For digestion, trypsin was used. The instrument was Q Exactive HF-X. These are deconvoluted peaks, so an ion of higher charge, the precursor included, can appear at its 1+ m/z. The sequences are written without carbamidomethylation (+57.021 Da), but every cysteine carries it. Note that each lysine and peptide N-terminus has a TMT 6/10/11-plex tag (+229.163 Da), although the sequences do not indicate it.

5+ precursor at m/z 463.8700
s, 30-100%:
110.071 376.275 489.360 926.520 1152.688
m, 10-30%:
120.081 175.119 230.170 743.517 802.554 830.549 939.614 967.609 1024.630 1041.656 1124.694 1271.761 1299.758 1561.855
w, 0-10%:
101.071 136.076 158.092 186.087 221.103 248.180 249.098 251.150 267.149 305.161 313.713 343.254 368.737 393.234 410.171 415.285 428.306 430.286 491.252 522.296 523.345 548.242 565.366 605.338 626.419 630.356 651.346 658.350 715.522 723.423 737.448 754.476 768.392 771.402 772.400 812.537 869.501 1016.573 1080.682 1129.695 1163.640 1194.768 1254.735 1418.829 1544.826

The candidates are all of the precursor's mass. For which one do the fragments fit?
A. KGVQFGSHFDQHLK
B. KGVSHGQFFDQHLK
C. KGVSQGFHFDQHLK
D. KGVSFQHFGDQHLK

Answer B: KGVSHGQFFDQHLK. Series b and y, matched ions: 10 for A, 15 for B, 11 for C and 10 for D.

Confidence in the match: 99%
Matched peaks: 101.071 -> imm Q; 110.071 -> imm H; 120.081 -> imm F; 158.092 -> internal-GQ-CO; 186.087 -> internal-GQ; 230.170 -> intact tag; 251.150 -> internal-HL; 313.713 -> y3++; 376.275 -> y1; 410.171 -> internal-FFD; 489.360 -> y2; 626.419 -> y3; 715.522 -> a3; 737.448 -> y4-NH3; 743.517 -> b3; 754.476 -> y4; 802.554 -> a4; 812.537 -> b4-H2O; 830.549 -> b4; 869.501 -> y5; 939.614 -> a5; 967.609 -> b5; 1016.573 -> y6; 1024.630 -> b6; 1124.694 -> a7; 1152.688 -> b7; 1163.640 -> y7; 1271.761 -> a8; 1299.758 -> b8; 1544.826 -> b10-NH3; 1561.855 -> b10